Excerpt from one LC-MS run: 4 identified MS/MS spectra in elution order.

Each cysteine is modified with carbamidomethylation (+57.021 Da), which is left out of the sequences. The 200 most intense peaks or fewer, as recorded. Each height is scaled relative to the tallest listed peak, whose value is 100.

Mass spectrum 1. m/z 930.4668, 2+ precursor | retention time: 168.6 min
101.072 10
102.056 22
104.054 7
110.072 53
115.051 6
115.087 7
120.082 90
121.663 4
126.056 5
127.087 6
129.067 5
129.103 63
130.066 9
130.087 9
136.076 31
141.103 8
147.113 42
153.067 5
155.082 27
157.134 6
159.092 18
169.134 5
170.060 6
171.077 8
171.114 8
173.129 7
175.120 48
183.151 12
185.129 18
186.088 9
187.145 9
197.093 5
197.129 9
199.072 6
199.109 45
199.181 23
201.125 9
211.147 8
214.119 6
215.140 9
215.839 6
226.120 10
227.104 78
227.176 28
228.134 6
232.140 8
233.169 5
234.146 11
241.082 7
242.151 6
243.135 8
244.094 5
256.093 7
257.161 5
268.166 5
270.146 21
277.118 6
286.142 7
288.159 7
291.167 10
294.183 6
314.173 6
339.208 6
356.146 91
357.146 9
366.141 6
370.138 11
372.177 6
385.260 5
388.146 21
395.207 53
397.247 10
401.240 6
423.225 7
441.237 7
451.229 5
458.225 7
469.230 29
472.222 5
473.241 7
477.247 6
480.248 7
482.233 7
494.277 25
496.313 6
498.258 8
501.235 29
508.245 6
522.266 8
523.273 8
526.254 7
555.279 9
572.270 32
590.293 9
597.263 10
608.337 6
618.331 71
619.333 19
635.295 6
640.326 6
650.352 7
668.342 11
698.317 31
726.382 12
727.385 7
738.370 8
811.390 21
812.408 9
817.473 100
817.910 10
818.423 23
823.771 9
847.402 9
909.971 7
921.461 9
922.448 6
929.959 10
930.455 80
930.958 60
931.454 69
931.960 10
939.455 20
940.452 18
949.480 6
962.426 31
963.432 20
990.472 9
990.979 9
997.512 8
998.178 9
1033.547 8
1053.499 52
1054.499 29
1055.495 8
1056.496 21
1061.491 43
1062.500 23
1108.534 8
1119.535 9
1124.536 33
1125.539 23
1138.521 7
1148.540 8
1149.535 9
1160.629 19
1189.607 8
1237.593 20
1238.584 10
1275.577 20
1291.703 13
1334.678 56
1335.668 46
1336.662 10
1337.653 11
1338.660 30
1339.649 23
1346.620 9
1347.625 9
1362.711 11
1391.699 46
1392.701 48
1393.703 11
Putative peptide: PEELGPLANQLTSDYGR [0.99]
Fragment assignments: 175.120 -> y(1) | 232.140 -> y(2) | 395.207 -> y(3) | 597.263 -> y(5) | 698.317 -> y(6) | 811.390 -> y(7) | 939.455 -> y(8) | 1053.499 -> y(9) | 1124.536 -> y(10) | 1334.678 -> y(12) | 1391.699 -> y(13) | 227.104 -> b(2) | 356.146 -> b(3) | 469.230 -> b(4) | 526.254 -> b(5) | 921.461 -> b(9) | 508.245 -> b(5)-H2O | 199.109 -> a(2) | 441.237 -> a(4) | 498.258 -> a(5) | 268.166 -> int(LGP) | 372.177 -> int(EEL) | 101.072 -> imm. Q | 102.056 -> imm. E | 136.076 -> imm. Y | 357.146 -> b(3)+i | 940.452 -> y(8)+i | 1054.499 -> y(9)+i | 1055.495 -> y(9)+2i | 1125.539 -> y(10)+i | 1392.701 -> y(13)+i | 1393.703 -> y(13)+2i

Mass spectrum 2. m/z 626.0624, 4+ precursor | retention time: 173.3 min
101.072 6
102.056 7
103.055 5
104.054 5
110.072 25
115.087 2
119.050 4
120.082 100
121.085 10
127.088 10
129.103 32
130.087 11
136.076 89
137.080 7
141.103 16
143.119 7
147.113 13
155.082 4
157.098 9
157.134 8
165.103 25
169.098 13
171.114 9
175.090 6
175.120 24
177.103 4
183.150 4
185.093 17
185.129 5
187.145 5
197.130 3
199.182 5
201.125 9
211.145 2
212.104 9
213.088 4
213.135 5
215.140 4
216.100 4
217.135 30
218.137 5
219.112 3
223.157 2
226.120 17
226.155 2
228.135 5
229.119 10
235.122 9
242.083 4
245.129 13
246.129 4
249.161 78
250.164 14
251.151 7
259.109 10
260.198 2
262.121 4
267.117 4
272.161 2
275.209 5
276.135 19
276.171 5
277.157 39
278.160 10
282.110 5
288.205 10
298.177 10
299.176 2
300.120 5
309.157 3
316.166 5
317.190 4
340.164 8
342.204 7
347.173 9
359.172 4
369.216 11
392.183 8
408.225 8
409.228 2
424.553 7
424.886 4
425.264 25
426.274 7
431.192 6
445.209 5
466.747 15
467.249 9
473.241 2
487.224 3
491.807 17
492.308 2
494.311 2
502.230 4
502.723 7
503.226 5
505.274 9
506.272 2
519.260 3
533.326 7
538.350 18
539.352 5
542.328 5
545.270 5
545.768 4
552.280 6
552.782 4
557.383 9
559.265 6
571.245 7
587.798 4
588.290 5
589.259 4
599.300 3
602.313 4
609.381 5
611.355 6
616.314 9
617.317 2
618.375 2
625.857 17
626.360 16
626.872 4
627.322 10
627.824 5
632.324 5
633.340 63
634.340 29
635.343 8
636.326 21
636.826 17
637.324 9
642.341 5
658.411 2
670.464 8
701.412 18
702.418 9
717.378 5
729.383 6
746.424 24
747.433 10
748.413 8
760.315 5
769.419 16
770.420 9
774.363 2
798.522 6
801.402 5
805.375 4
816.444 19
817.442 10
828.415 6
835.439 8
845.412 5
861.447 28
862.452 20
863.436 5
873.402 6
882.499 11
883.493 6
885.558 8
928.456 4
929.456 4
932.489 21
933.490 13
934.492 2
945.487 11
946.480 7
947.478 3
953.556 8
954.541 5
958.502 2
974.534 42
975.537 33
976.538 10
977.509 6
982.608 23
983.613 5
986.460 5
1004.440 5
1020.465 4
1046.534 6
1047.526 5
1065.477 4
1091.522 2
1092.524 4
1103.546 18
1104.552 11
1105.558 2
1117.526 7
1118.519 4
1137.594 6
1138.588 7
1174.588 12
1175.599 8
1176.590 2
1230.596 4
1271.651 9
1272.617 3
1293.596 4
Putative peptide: PFADASKGDDLLPAGTEDYIHIR [0.90]
Fragment assignments: 175.120 -> y(1) | 288.205 -> y(2) | 425.264 -> y(3) | 213.135 -> y(3)^2 | 538.350 -> y(4) | 701.412 -> y(5) | 816.444 -> y(6) | 945.487 -> y(7) | 473.241 -> y(7)^2 | 1046.534 -> y(8) | 1103.546 -> y(9) | 552.280 -> y(9)^2 | 1174.588 -> y(10) | 587.798 -> y(10)^2 | 1271.651 -> y(11) | 636.326 -> y(11)^2 | 424.553 -> y(11)^3 | 245.129 -> b(2) | 316.166 -> b(3) | 431.192 -> b(4) | 502.230 -> b(5) | 589.259 -> b(6) | 445.209 -> b(9)^2 | 1004.440 -> b(10) | 502.723 -> b(10)^2 | 1117.526 -> b(11) | 559.265 -> b(11)^2 | 1230.596 -> b(12) | 928.456 -> y(7)-NH3 | 217.135 -> a(2) | 226.120 -> int(PAG) | 342.204 -> int(DLL) | 392.183 -> int(DYI) | 102.056 -> imm. E | 110.072 -> imm. H | 120.082 -> imm. F | 136.076 -> imm. Y | 121.085 -> imm. F+i | 137.080 -> imm. Y+i | 218.137 -> a(2)+i | 424.886 -> y(11)^3+i | 503.226 -> b(10)^2+i | 539.352 -> y(4)+i | 552.782 -> y(9)^2+i | 636.826 -> y(11)^2+i | 637.324 -> y(11)^2+2i | 702.418 -> y(5)+i | 817.442 -> y(6)+i | 929.456 -> y(7)-NH3+i | 1104.552 -> y(9)+i | 1105.558 -> y(9)+2i | 1175.599 -> y(10)+i

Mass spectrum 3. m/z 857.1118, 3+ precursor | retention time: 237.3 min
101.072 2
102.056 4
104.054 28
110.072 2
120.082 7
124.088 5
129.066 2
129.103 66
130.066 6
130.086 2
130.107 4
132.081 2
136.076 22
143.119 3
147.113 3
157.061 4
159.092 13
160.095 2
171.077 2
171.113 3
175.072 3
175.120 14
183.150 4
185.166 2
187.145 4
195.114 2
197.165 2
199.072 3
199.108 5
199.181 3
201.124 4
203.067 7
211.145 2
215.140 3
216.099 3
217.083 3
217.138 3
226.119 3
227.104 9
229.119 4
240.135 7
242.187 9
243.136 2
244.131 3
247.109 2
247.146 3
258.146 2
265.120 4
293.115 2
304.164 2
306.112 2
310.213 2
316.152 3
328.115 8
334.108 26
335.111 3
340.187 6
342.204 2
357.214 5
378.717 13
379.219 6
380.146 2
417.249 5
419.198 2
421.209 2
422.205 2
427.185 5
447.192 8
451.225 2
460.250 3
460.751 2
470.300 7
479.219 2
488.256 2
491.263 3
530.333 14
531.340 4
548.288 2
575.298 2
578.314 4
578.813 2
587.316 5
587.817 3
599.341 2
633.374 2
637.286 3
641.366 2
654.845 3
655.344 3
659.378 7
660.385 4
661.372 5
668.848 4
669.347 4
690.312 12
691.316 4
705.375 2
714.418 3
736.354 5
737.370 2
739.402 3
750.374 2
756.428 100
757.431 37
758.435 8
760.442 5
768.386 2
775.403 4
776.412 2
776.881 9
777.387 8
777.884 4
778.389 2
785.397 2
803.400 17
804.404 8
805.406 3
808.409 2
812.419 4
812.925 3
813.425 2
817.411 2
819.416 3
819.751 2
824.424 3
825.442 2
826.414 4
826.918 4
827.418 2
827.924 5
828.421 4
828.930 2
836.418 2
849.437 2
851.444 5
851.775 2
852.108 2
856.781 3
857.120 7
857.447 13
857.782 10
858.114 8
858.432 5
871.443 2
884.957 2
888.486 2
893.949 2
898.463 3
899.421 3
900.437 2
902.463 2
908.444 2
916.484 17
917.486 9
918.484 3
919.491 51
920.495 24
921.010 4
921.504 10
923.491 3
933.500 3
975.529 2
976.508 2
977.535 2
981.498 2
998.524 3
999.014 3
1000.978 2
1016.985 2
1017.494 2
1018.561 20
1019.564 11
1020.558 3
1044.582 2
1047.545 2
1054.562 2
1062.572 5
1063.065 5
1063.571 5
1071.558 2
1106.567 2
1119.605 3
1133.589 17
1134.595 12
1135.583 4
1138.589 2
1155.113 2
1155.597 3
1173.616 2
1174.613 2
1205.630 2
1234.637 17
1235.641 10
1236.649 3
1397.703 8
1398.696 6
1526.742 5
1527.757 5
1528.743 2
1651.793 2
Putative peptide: EM(+15.99)LRDIIREYTDVYPEIIER [0.99]
Fragment assignments: 175.120 -> y(1) | 304.164 -> y(2) | 417.249 -> y(3) | 530.333 -> y(4) | 659.378 -> y(5) | 756.428 -> y(6) | 378.717 -> y(6)^2 | 919.491 -> y(7) | 460.250 -> y(7)^2 | 1018.561 -> y(8) | 1133.589 -> y(9) | 1234.637 -> y(10) | 1397.703 -> y(11) | 1526.742 -> y(12) | 898.463 -> y(14)^2 | 641.366 -> y(5)-H2O | 739.402 -> y(6)-NH3 | 902.463 -> y(7)-NH3 | 1155.597 -> b(9)-NH3 | 102.056 -> a(1) | 199.072 -> int(TD-H2O) | 199.108 -> int(PE-CO) | 201.124 -> int(DI-CO) | 215.140 -> int(EI-CO) | 217.083 -> int(TD) | 227.104 -> int(PE) | 229.119 -> int(DI) | 243.136 -> int(EI) | 247.109 -> int(YT-H2O) | 265.120 -> int(YT) | 293.115 -> int(EY) | 316.152 -> int(TDV) | 340.187 -> int(PEI) | 342.204 -> int(DII) | 380.146 -> int(YTD) | 479.219 -> int(YTDV) | 104.054 -> imm. M | 136.076 -> imm. Y | 379.219 -> y(6)^2+i | 460.751 -> y(7)^2+i | 531.340 -> y(4)+i | 660.385 -> y(5)+i | 757.431 -> y(6)+i | 758.435 -> y(6)+2i | 920.495 -> y(7)+i | 921.504 -> y(7)+2i | 1019.564 -> y(8)+i | 1134.595 -> y(9)+i | 1235.641 -> y(10)+i | 1236.649 -> y(10)+2i | 1398.696 -> y(11)+i | 1527.757 -> y(12)+i

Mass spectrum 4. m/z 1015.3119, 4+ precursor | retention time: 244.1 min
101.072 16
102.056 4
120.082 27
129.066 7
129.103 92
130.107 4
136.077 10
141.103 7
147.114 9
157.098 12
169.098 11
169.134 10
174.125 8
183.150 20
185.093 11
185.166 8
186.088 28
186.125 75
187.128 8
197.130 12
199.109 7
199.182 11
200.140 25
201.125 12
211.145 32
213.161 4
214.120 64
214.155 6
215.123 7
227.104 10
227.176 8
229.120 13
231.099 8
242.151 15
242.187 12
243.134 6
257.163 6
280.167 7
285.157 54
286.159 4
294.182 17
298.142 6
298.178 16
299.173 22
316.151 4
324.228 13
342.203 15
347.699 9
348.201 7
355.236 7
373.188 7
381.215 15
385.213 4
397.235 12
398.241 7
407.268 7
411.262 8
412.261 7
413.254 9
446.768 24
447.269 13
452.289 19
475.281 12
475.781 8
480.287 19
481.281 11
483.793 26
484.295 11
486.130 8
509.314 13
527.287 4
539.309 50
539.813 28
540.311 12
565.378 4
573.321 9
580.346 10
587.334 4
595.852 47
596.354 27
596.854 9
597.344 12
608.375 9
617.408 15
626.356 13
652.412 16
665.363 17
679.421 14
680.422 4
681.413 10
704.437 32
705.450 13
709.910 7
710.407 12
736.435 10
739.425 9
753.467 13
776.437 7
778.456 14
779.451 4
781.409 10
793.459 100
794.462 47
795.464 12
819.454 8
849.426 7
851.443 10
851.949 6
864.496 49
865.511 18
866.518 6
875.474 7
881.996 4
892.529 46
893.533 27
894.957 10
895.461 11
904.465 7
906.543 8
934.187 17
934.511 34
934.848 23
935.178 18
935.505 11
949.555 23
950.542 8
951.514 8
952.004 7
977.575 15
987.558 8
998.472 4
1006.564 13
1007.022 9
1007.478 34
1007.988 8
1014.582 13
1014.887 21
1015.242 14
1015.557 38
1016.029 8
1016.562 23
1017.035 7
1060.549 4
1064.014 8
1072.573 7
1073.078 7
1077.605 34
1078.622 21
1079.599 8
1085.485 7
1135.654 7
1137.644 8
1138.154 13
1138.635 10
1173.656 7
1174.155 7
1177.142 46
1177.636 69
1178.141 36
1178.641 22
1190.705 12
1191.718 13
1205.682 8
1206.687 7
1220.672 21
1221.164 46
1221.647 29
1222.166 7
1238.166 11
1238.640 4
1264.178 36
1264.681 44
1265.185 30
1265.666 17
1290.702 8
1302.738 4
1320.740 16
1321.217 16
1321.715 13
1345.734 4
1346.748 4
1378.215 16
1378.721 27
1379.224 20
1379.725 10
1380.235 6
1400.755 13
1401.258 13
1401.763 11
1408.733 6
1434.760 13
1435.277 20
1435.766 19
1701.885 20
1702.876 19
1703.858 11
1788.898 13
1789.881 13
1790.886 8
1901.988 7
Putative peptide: NVAKPSPVVGQLIDLSSPLIQLSPEADKENVDSPLLKF [0.99]
Fragment assignments: 294.182 -> y(2) | 407.268 -> y(3) | 617.408 -> y(5) | 704.437 -> y(6) | 1701.885 -> y(15) | 851.443 -> y(15)^2 | 1788.898 -> y(16) | 894.957 -> y(16)^2 | 1901.988 -> y(17) | 1177.142 -> y(21)^2 | 1220.672 -> y(22)^2 | 1264.178 -> y(23)^2 | 1378.215 -> y(25)^2 | 1434.760 -> y(26)^2 | 214.120 -> b(2) | 285.157 -> b(3) | 413.254 -> b(4) | 597.344 -> b(6) | 299.173 -> b(6)^2 | 347.699 -> b(7)^2 | 793.459 -> b(8) | 397.235 -> b(8)^2 | 892.529 -> b(9) | 446.768 -> b(9)^2 | 949.555 -> b(10) | 475.281 -> b(10)^2 | 1077.605 -> b(11) | 539.309 -> b(11)^2 | 1190.705 -> b(12) | 595.852 -> b(12)^2 | 709.910 -> b(14)^2 | 1135.654 -> b(22)^2 | 1007.022 -> y(18)-NH3^2 | 776.437 -> b(8)-NH3 | 1173.656 -> b(12)-NH3 | 587.334 -> b(12)-NH3^2 | 186.125 -> a(2) | 257.163 -> a(3) | 129.103 -> int(VG-CO) | 157.098 -> int(VG) | 169.134 -> int(PV-CO) | 183.150 -> int(PL-CO) | 185.093 -> int(PS) | 186.088 -> int(GQ) | 197.130 -> int(PV) | 199.109 -> int(PE-CO) | 199.182 -> int(LI-CO) | 200.140 -> int(AK) | 201.125 -> int(LS) | 211.145 -> int(PL) | 214.155 -> int(QL-CO) | 227.104 -> int(PE) | 227.176 -> int(LI) | 229.120 -> int(ID) | 242.151 -> int(QL) | 242.187 -> int(LK) | 280.167 -> int(SPL-H2O) | 298.142 -> int(PEA) | 298.178 -> int(SPL) | 316.151 -> int(DLS) | 324.228 -> int(PLI) | 342.203 -> int(LID) | 355.236 -> int(QLI) | 381.215 -> int(PSPV) | 398.241 -> int(VGQL) | 411.262 -> int(SPLI) | 412.261 -> int(GQLI) | 452.289 -> int(PLIQ) | 480.287 -> int(PSPVV) | 481.281 -> int(PVVGQ) | 101.072 -> imm. Q | 102.056 -> imm. E | 120.082 -> imm. F | 130.107 -> int(VG-CO)+i | 187.128 -> a(2)+i | 215.123 -> b(2)+i | 286.159 -> b(3)+i | 348.201 -> b(7)^2+i | 447.269 -> b(9)^2+i | 475.781 -> b(10)^2+i | 539.813 -> b(11)^2+i | 540.311 -> b(11)^2+2i | 596.354 -> b(12)^2+i | 596.854 -> b(12)^2+2i | 710.407 -> b(14)^2+i | 794.462 -> b(8)+i | 795.464 -> b(8)+2i | 851.949 -> y(15)^2+i | 893.533 -> b(9)+i | 895.461 -> y(16)^2+i | 1177.636 -> y(21)^2+i | 1178.141 -> y(21)^2+2i | 1178.641 -> y(21)^2+3i | 1191.718 -> b(12)+i | 1221.164 -> y(22)^2+i | 1264.681 -> y(23)^2+i | 1265.185 -> y(23)^2+2i | 1378.721 -> y(25)^2+i | 1379.224 -> y(25)^2+2i | 1379.725 -> y(25)^2+3i | 1702.876 -> y(15)+i

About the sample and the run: Sample organism: Homo sapiens. Recorded for this sample: material: cell line; strain: IOSE397. Ion dissociation was performed by HCD.